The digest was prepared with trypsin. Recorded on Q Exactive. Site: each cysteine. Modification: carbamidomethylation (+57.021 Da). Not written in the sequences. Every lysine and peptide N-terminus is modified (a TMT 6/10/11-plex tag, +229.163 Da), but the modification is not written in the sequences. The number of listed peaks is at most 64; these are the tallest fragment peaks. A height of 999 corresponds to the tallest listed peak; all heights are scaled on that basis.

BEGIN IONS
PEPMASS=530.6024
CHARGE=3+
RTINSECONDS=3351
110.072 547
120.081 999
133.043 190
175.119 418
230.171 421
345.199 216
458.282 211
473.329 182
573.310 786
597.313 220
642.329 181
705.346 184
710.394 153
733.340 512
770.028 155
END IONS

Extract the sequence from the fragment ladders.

Taking the precursor at m/z 530.6024 with its charge of 3+, we get a neutral mass of 1588.785 Da.

From a start of water plus a proton (19.018), the y ions read from the C-terminal end:
y1 175.119: +156.101 = R
y ion 597.313: +422.194 = unidentified residues
y ion 710.394: +113.081 = L/I
Taking the last y ion from MH+ leaves 879.40 = unidentified residues

Stepping through the b ions from the N-terminus, beginning from a proton (1.007):
b1 345.199: +344.192 = D with the terminal +229.16
b2 458.282: +113.083 = L/I
b3 573.310: +115.028 = D
b4 733.340: +160.030 = C(+57.02)

b 733.340 plus y 710.394 differs from the neutral mass plus two protons by 147.07 = F

Result: DLDCFL<gap 422.194>R, incomplete where a mass is shown. Any L could be I.

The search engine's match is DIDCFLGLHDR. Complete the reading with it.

Gap 422.194 -> GLHD (422.191)
The whole peptide comes to 1588.787 Da, against 1588.785 measured.

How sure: 99%
Peaks accounted for:
F immonium 120.081
b3 573.310
H immonium 110.072
b4 733.340
intact tag 230.171
y1 175.119
y5 597.313
b1 345.199
b2 458.282
C(cam) immonium 133.043
a4 705.346
y6 710.394